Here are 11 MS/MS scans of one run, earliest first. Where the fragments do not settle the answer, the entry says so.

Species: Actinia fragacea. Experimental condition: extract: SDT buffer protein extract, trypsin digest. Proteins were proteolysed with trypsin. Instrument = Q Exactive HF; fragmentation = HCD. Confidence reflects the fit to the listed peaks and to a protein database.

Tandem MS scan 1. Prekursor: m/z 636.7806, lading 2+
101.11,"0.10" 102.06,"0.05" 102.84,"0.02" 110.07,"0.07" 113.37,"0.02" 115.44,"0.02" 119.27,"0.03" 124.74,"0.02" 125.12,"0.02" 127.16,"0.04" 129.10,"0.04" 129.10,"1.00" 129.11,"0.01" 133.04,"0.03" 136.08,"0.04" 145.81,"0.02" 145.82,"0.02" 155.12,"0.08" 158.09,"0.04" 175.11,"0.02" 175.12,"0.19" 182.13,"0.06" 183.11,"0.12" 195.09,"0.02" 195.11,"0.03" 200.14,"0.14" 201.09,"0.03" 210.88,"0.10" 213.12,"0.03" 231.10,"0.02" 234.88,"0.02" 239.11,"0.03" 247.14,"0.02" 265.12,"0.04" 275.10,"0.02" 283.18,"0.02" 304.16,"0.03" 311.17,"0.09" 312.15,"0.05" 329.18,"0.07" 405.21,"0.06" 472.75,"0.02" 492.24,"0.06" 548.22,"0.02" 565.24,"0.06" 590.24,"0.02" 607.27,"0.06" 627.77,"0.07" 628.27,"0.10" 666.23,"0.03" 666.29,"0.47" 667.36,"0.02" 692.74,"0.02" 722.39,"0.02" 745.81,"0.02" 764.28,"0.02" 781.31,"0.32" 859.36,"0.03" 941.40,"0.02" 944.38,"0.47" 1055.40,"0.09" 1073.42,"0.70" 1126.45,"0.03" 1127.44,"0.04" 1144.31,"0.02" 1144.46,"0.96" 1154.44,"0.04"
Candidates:
* KAEYDTC[Carbamidomethyl]TER: very high
Annotated peaks:
175.12 y1
304.16 y2
405.21 y3
565.24 y4
666.29 y5
781.31 y6
944.38 y7
1073.42 y8
1144.46 y9
200.14 b2
329.18 b3
492.24 b4
607.27 b5
158.09 y1-NH3
548.22 y4-NH3
764.28 y6-NH3
1055.40 y8-H2O
1126.45 y9-H2O
1127.44 y9-NH3
182.13 b2-H2O
183.11 b2-NH3
311.17 b3-H2O
312.15 b3-NH3
590.24 b5-NH3
101.11 a1
627.77 precursor-H2O(2+)
628.27 precursor-NH3(2+)
201.09 int. AE
231.10 int. TE
102.06 E immonium
133.04 C(cam) immonium
136.08 Y immonium

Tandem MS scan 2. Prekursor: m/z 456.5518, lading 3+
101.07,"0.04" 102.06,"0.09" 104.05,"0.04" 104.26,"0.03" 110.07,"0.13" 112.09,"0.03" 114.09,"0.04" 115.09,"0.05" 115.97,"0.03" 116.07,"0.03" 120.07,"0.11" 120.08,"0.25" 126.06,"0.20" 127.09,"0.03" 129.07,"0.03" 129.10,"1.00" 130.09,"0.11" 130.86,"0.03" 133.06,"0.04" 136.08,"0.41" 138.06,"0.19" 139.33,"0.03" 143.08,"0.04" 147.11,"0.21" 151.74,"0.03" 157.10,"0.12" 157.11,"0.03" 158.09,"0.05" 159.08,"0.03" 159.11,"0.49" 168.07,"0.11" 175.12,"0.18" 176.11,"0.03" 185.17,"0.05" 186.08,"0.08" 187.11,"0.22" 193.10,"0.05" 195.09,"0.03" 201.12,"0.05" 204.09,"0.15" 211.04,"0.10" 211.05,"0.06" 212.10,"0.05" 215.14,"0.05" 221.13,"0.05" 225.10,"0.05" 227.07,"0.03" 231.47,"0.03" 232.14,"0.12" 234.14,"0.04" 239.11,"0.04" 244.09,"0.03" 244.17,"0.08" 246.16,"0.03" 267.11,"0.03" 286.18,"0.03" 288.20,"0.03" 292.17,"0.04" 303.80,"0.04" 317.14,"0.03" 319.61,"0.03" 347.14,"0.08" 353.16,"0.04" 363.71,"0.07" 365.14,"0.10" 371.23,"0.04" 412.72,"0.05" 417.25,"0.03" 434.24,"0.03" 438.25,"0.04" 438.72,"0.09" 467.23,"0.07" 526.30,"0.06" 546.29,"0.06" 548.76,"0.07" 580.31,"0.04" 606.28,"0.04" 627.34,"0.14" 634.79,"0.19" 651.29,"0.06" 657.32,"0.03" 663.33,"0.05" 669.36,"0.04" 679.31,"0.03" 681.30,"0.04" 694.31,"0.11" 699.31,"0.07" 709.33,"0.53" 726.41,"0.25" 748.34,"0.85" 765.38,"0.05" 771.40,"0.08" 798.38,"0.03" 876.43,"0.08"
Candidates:
* VGDGYKPC[Carbamidomethyl]GSTAR: very high
Annotated peaks:
175.12 y1
246.16 y2
434.24 y4
651.29 y6
748.34 y7
876.43 y8
438.72 y8(2+)
548.76 y10(2+)
606.28 y11(2+)
634.79 y12(2+)
157.10 b2
157.11 y1-H2O
158.09 y1-NH3
317.14 y6-H2O(2+)
129.10 a2
112.09 R-NH3 immonium
136.08 Y immonium

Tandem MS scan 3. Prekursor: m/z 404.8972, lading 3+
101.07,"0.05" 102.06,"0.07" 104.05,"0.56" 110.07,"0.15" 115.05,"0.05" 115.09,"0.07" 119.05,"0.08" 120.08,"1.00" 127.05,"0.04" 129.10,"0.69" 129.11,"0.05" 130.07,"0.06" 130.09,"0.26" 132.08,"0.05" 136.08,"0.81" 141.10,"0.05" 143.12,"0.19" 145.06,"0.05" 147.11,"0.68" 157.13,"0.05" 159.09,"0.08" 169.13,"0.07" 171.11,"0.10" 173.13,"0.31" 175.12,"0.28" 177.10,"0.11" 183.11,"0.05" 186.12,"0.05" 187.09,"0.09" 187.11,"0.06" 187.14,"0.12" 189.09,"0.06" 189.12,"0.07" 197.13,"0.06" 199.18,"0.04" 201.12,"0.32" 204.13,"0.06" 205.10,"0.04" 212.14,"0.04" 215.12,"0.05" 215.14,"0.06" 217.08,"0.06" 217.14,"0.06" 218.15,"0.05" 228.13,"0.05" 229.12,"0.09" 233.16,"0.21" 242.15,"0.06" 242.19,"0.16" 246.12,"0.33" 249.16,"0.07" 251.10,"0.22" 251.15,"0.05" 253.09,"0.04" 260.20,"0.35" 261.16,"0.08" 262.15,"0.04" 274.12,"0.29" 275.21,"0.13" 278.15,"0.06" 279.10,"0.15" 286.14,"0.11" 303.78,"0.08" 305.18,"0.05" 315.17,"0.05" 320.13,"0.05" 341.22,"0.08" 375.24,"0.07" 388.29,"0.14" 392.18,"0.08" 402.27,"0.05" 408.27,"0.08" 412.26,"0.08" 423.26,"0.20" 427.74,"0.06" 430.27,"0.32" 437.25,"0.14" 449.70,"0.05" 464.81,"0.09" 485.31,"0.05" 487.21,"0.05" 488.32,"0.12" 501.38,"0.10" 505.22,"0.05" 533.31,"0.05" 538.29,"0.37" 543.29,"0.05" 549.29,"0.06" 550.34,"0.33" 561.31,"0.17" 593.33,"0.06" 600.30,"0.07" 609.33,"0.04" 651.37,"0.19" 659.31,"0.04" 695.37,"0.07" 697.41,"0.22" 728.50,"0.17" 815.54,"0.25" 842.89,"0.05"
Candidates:
* KTSLMIDYLK as its M+1 isotope: very high
Annotated peaks:
147.11 y1
260.20 y2
423.26 y3
538.29 y4
651.37 y5
430.27 b4
561.31 b5
129.10 y1-H2O
130.09 y1-NH3
242.19 y2-H2O
212.14 b2-H2O
412.26 b4-H2O
543.29 b5-H2O
402.27 a4
533.31 a5
392.18 int. IDY
104.05 M immonium
136.08 Y immonium

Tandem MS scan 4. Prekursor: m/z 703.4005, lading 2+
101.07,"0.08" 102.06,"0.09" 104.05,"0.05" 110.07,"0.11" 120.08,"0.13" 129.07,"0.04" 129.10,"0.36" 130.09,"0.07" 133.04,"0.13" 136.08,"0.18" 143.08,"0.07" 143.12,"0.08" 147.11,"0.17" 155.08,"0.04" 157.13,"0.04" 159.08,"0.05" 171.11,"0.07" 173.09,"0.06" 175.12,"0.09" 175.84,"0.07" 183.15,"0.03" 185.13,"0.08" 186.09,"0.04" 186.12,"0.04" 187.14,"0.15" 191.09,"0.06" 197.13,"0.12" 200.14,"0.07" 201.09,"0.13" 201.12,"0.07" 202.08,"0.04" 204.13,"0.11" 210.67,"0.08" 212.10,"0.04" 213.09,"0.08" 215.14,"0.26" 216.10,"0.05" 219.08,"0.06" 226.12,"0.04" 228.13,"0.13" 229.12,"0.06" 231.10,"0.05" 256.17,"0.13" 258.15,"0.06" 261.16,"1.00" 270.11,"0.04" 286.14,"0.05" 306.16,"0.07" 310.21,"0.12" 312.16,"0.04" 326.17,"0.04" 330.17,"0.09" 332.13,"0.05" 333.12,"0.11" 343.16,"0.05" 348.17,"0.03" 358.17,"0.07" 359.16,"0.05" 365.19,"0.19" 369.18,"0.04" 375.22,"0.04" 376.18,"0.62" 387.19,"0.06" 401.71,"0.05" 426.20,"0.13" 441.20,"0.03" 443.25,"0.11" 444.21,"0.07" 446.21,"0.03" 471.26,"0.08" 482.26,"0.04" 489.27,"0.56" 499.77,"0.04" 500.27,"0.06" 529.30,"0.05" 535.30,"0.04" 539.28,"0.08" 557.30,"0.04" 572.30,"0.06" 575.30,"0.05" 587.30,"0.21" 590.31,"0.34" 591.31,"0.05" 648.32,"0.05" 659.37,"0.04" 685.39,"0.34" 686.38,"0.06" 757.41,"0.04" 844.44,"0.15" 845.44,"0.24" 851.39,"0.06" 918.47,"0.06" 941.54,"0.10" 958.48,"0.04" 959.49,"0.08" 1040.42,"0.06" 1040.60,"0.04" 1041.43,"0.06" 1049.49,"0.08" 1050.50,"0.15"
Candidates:
* LNHVAIAVPDLDK as its M+1 isotope: high
Annotated peaks:
147.11 y1
375.22 y3
587.30 y5
686.38 y6
757.41 y7
941.54 y9
1040.60 y10
228.13 b2
365.19 b3
535.30 b5
129.10 y1-H2O
130.09 y1-NH3
348.17 b3-NH3
200.14 a2
110.07 H immonium

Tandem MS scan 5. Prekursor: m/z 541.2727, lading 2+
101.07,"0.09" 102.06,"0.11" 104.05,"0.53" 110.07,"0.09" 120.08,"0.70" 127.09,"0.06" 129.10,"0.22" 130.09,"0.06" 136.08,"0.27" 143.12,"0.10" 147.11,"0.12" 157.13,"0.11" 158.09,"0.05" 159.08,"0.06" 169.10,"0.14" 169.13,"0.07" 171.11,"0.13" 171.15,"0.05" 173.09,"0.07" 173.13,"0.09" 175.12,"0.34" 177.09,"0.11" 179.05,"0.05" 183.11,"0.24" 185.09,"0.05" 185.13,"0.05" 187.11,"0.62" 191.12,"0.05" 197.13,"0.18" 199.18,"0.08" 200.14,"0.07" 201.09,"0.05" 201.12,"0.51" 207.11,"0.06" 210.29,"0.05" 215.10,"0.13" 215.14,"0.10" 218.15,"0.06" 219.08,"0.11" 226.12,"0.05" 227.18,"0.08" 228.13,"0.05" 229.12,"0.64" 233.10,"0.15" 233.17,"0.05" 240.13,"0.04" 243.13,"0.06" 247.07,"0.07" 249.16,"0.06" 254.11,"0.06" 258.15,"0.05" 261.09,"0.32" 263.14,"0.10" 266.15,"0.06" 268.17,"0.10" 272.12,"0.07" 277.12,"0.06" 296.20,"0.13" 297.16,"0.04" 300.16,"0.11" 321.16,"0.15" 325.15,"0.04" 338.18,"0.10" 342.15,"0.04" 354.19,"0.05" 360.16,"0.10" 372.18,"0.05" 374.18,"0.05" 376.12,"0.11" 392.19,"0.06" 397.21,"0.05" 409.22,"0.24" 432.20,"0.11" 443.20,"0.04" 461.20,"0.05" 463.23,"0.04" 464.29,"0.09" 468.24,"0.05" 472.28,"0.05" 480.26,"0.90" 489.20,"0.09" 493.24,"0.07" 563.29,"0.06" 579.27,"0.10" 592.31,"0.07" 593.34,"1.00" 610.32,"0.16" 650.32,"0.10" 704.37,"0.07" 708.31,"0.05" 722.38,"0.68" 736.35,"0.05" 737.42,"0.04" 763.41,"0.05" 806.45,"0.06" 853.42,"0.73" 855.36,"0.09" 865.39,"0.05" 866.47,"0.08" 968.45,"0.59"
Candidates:
* LDMEIAAYR: very high
Annotated peaks:
175.12 y1
338.18 y2
409.22 y3
480.26 y4
593.34 y5
722.38 y6
853.42 y7
968.45 y8
229.12 b2
360.16 b3
489.20 b4
158.09 y1-NH3
321.16 y2-NH3
392.19 y3-NH3
463.23 y4-NH3
704.37 y6-H2O
342.15 b3-H2O
201.12 a2
461.20 a4
157.13 int. IA-CO
185.13 int. IA
215.14 int. EI-CO
219.08 int. DM-CO
233.10 int. ME-CO
243.13 int. EI
247.07 int. DM
261.09 int. ME
374.18 int. MEI
376.12 int. DME
102.06 E immonium
104.05 M immonium
136.08 Y immonium

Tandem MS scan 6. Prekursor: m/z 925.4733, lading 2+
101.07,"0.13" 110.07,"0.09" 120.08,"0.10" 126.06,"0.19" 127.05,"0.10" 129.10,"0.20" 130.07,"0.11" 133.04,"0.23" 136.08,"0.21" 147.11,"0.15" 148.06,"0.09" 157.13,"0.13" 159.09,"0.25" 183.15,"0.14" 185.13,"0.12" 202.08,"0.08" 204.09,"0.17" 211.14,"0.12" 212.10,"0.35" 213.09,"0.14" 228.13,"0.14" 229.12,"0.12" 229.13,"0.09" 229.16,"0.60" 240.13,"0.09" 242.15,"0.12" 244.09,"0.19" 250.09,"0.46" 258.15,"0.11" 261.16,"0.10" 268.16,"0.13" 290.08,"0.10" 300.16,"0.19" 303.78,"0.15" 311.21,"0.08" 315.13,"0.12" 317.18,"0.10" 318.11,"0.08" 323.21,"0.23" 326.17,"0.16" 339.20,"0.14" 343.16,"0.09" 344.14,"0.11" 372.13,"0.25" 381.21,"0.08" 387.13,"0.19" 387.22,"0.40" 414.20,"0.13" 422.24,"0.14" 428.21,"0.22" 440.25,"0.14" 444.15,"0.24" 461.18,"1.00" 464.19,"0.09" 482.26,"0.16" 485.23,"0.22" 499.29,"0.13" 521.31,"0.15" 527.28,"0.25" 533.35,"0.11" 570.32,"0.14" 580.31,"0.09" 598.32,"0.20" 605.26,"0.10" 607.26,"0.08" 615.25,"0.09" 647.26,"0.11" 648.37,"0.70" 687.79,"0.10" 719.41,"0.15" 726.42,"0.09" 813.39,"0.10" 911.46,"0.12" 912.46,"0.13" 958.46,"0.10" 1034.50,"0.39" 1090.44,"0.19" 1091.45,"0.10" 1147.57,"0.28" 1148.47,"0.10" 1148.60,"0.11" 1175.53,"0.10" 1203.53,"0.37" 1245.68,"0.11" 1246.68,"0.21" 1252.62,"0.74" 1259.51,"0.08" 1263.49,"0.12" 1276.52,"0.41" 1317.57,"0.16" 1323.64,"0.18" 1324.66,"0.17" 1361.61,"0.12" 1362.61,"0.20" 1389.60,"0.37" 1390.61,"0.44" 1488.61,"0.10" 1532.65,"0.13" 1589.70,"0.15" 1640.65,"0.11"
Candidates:
* LADQVAPPKPIDPC[Carbamidomethyl]EIS: moderate
Annotated peaks:
605.26 y5
1252.62 y11
1323.64 y12
185.13 b2
300.16 b3
428.21 b4
527.28 b5
598.32 b6
1245.68 b12
580.31 b6-H2O
157.13 a2
499.29 a5
570.32 a6
101.07 Q immonium
133.04 C(cam) immonium

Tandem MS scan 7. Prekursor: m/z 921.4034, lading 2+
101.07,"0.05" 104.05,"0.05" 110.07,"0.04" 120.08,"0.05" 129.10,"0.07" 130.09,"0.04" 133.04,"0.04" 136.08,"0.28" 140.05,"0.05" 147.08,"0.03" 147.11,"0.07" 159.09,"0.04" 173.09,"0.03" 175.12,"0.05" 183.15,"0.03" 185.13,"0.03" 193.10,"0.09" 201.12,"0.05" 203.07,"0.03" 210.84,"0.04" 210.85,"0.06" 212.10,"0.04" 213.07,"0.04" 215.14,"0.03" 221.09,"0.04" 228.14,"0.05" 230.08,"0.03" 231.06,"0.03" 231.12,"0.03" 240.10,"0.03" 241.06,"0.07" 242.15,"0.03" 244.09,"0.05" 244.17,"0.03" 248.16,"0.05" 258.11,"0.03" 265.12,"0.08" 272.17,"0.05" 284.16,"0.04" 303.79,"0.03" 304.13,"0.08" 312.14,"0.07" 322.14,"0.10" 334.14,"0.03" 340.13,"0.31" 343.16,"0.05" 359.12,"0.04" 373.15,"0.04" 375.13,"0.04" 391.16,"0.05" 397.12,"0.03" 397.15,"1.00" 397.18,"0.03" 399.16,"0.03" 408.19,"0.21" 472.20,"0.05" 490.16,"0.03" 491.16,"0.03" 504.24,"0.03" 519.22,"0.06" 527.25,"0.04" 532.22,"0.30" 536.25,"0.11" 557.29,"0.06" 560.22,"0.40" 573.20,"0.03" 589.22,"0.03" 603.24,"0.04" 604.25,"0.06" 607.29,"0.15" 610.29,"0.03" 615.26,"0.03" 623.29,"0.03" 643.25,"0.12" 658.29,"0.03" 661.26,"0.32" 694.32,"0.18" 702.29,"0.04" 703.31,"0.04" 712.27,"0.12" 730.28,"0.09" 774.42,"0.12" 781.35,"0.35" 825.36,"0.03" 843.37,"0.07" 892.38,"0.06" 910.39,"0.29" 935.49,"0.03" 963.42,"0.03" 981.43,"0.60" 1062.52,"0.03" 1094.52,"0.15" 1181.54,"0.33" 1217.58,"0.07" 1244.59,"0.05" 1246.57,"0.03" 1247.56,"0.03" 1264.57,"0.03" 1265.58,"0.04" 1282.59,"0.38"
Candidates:
* C[Pyro-carbamidomethyl]PVGYTSLAESSAQC[Carbamidomethyl]TK: moderate
Annotated peaks:
147.11 y1
248.16 y2
408.19 y3
536.25 y4
607.29 y5
694.32 y6
781.35 y7
910.39 y8
981.43 y9
1094.52 y10
1181.54 y11
1282.59 y12
241.06 b2
340.13 b3
397.15 b4
560.22 b5
661.26 b6
129.10 y1-H2O
130.09 y1-NH3
391.16 y3-NH3
519.22 y4-NH3
892.38 y8-H2O
963.42 y9-H2O
1264.57 y12-H2O
643.25 b6-H2O
730.28 b7-H2O
843.37 b8-H2O
213.07 a2
312.14 a3
532.22 a5
185.13 int. LA
193.10 int. GY-CO
201.12 int. SL
221.09 int. GY
265.12 int. YT
304.13 int. GYT-H2O
322.14 int. GYT
101.07 Q immonium
133.04 C(cam) immonium
136.08 Y immonium
1265.58 y12-H2O iso1

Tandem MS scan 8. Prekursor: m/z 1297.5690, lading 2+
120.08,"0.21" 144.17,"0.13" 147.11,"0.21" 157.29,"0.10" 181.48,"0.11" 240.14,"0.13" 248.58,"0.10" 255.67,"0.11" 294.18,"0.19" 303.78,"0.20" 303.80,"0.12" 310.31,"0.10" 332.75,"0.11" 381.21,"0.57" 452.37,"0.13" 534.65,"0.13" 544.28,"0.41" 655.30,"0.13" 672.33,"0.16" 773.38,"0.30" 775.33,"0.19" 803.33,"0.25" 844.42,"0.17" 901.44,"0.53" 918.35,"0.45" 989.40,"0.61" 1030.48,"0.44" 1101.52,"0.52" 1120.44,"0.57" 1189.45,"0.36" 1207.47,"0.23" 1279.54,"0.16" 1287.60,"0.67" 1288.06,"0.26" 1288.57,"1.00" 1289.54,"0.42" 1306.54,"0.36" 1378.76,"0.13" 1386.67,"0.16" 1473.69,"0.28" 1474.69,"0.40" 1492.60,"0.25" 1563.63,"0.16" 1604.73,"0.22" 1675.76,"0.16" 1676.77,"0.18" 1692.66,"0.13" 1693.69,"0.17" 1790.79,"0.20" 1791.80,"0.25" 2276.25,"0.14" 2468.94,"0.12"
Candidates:
* TSFENSHDAMSVWAEGATQYSFK as its M+1 isotope: very high
Annotated peaks:
147.11 y1
294.18 y2
381.21 y3
544.28 y4
672.33 y5
773.38 y6
844.42 y7
901.44 y8
1030.48 y9
1101.52 y10
1287.60 y11
1386.67 y12
1473.69 y13
1604.73 y14
1675.76 y15
1790.79 y16
803.33 b7
918.35 b8
989.40 b9
1120.44 b10
1207.47 b11
1306.54 b12
1492.60 b13
1563.63 b14
1692.66 b15
655.30 y5-NH3
1189.45 b11-H2O
775.33 a7
1288.06 precursor-H2O(2+)
1288.57 precursor-NH3(2+)
120.08 F immonium
1474.69 y13 iso1
1676.77 y15 iso1
1791.80 y16 iso1

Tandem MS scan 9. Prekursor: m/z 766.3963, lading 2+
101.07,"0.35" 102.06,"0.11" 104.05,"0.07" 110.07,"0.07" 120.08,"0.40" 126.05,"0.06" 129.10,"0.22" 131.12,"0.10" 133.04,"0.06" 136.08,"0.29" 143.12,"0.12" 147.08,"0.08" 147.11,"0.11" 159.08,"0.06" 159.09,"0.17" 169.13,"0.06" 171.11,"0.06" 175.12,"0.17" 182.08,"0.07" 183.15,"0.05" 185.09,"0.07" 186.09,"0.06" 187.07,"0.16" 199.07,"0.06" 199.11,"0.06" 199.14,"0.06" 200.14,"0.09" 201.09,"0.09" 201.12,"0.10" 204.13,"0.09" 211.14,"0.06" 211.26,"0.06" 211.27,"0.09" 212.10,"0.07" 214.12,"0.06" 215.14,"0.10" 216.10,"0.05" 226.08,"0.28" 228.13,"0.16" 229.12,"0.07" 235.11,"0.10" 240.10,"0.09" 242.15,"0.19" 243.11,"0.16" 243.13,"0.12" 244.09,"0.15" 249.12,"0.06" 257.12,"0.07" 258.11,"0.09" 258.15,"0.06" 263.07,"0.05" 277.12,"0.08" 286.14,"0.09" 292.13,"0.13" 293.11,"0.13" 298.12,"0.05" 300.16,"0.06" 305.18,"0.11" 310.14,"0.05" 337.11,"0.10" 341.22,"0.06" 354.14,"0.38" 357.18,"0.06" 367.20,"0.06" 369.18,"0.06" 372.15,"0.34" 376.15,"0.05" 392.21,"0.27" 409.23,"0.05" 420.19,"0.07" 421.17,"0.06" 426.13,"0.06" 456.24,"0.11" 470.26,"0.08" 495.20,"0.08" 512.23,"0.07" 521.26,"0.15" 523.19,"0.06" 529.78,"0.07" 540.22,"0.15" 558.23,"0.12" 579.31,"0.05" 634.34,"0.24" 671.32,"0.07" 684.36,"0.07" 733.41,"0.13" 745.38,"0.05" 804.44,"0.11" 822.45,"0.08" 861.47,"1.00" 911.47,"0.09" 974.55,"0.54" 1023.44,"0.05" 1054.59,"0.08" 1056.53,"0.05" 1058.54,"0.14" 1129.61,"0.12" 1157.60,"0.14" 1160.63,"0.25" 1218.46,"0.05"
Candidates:
* Q[Deamidated]NQWLGAVLESTGK: high
Annotated peaks:
147.11 y1
204.13 y2
305.18 y3
392.21 y4
521.26 y5
634.34 y6
733.41 y7
804.44 y8
861.47 y9
974.55 y10
1160.63 y11
244.09 b2
372.15 b3
558.23 b4
671.32 b5
129.10 y1-H2O
226.08 b2-H2O
354.14 b3-H2O
540.22 b4-H2O
102.06 a1
216.10 a2
228.13 int. GAV
242.15 int. LGA
341.22 int. LGAV
101.07 Q immonium
159.09 W immonium

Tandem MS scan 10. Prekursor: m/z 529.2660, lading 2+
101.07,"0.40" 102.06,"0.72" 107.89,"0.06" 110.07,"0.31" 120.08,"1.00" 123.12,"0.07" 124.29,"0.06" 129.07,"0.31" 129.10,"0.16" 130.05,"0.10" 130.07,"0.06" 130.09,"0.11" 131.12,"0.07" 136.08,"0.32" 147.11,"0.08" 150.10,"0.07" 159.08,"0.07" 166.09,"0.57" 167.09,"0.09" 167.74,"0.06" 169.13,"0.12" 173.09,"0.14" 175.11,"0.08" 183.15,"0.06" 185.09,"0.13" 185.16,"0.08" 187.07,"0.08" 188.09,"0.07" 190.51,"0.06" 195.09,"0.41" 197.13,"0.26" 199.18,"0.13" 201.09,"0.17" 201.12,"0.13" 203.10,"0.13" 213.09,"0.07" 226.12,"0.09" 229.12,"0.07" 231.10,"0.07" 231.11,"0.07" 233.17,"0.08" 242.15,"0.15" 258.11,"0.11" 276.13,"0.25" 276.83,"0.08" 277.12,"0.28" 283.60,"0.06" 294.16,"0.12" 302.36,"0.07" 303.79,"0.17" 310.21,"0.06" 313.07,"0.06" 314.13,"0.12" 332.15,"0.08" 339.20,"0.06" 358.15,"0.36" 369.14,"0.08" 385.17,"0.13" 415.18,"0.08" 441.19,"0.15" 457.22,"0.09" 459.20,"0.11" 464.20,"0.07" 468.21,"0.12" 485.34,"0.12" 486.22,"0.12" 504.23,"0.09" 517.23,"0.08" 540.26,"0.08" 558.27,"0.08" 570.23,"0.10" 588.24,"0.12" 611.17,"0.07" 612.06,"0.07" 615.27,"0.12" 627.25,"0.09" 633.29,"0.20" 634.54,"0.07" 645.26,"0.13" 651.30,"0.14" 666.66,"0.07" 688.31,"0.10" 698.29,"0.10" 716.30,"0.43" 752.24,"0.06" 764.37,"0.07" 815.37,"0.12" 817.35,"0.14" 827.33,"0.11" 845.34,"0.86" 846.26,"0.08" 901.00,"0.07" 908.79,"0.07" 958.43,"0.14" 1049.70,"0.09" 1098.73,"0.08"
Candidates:
* TTETAFLQF: very high
Annotated peaks:
166.09 y1
203.10 b2
332.15 b3
504.23 b5
651.30 b6
276.13 y2-H2O
277.12 y2-NH3
185.09 b2-H2O
314.13 b3-H2O
415.18 b4-H2O
486.22 b5-H2O
633.29 b6-H2O
175.11 a2
101.07 Q immonium
102.06 E immonium
120.08 F immonium

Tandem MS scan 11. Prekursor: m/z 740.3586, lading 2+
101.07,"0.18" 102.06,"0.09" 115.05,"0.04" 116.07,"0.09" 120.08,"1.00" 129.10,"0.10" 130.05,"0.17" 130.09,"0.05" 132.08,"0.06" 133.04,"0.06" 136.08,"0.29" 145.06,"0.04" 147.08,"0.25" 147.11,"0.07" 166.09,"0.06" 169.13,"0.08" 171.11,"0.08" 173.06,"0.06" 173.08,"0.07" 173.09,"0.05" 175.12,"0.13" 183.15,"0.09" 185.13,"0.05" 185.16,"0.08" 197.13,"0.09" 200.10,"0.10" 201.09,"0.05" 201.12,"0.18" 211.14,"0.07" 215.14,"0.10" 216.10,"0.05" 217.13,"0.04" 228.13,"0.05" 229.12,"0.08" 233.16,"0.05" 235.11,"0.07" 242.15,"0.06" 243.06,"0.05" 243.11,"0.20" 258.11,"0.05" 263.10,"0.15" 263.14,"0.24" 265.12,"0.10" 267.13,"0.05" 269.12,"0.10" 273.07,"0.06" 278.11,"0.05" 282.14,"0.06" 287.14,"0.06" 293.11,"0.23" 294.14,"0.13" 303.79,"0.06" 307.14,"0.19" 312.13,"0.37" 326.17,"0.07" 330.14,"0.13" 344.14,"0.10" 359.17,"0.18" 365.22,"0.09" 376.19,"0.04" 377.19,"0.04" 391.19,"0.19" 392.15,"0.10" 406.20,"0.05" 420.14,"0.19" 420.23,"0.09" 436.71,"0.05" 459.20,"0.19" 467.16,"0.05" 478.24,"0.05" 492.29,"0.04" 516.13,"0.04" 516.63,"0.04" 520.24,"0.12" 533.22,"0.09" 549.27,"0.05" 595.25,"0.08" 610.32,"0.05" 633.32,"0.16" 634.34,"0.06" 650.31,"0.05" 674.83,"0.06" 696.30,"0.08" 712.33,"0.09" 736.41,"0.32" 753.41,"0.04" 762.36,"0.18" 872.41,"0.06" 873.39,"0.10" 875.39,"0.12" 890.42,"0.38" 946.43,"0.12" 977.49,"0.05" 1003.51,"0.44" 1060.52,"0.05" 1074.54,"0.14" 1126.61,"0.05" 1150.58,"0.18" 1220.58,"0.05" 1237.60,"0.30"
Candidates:
* [Carbamyl]-AQSFIQELESER: high
Annotated peaks:
175.12 y1
391.19 y3
520.24 y4
633.32 y5
762.36 y6
890.42 y7
1003.51 y8
1150.58 y9
1237.60 y10
115.05 b1
243.11 b2
330.14 b3
287.14 y2-NH3
872.41 y7-H2O
873.39 y7-NH3
436.71 y7-H2O(2+)
1220.58 y10-NH3
674.83 y11-NH3(2+)
312.13 b3-H2O
459.20 b4-H2O
101.07 Q immonium
102.06 E immonium
120.08 F immonium